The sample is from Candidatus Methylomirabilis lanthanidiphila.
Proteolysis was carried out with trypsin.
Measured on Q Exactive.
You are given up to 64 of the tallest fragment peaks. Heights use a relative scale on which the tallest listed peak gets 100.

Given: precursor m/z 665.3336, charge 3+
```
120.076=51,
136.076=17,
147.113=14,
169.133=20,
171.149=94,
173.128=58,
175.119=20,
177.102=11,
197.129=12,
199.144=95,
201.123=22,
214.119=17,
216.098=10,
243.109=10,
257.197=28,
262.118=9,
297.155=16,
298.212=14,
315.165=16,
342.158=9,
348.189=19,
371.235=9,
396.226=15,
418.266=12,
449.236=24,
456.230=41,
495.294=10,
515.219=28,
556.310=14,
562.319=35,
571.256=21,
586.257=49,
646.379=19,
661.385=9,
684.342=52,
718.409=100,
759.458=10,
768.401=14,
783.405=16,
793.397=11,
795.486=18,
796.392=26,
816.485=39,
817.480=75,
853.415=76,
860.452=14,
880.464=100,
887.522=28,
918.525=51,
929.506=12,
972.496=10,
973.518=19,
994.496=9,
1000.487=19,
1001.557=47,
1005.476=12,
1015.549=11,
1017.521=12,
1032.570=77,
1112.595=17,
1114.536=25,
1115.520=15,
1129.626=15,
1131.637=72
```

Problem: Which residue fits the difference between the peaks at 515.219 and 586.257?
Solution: A residue mass of 71.037, that of alanine (A), matches the observed gap of 71.038.

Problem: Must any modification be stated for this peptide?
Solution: No, there is none to report.

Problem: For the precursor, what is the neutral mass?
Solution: Subtract 1.00728 from the m/z and multiply the result by 3: 1992.979 Da.

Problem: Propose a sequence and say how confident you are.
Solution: RDQDAPIGFNPVLDHSGR, very high

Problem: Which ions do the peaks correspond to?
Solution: y1 175.119; b6++ 342.158; y4 456.230; b4 515.219; y5 571.256; b5 586.257; y6 684.342; a7 768.401; y7 783.405; b7 796.392; b8 853.415; y8 880.464; y9 994.496; b9 1000.487; b10 1114.536

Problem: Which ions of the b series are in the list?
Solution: b4, b5, b6, b7, b8, b9 and b10.

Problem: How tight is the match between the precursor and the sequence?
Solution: By calculation the m/z is 665.3328, which means an error of +1.2 ppm.

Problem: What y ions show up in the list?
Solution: y1, y4, y5, y6, y7, y8 and y9.